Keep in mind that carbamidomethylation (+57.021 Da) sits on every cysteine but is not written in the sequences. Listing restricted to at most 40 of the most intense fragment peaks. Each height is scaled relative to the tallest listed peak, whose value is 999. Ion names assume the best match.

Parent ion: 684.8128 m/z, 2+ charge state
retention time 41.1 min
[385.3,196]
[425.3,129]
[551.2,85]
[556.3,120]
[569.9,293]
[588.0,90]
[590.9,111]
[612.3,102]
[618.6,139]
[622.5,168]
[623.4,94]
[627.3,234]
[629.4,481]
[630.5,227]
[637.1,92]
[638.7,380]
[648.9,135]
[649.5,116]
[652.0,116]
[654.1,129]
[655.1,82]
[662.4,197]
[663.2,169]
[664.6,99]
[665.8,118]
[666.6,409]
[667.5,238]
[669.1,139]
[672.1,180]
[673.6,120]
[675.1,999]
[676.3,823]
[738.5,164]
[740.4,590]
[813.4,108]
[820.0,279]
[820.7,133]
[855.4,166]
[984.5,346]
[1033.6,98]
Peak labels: none
Candidate peptides: unknown

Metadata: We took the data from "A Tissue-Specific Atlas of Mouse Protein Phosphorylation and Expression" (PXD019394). The sample comes from Mus musculus. Sample conditions: run type: fraction series; material: brain; extract: whole proteome, in-gel tryptic digest; fraction: 8. The protease used was trypsin. Setup: LTQ Orbitrap, CID. Fragments were measured at unit resolution, so match them within 0.5 m/z.